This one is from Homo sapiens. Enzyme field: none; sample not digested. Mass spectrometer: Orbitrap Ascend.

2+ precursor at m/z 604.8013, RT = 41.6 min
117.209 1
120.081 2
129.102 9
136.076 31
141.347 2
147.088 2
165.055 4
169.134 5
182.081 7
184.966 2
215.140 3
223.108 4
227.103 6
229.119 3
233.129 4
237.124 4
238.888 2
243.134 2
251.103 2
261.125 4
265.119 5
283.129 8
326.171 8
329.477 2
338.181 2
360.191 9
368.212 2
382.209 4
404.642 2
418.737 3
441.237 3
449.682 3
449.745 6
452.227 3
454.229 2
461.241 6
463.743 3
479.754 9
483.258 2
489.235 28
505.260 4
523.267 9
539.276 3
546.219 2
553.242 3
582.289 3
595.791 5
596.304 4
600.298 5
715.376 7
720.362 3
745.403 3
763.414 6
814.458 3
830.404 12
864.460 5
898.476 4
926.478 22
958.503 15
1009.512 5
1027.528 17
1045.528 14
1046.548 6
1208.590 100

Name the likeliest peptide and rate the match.
- YSKDRIYTY - confident

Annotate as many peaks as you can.
136.076 is immonium Y, 182.081 is y(1), 223.108 is a(2), 251.103 is b(2), 265.119 is y(2)-H2O, 283.129 is y(2), 382.209 is b(6)++, 463.743 is b(7)++, 479.754 is y(7)++, 505.260 is b(8)-H2O++, 523.267 is y(8)++, 595.791 is prec-H2O++, 715.376 is y(5), 745.403 is b(6)-H2O, 763.414 is b(6), 830.404 is y(6), 898.476 is a(7), 926.478 is b(7), 958.503 is y(7), 1009.512 is b(8)-H2O, 1027.528 is b(8), 1045.528 is y(8), 1208.590 is prec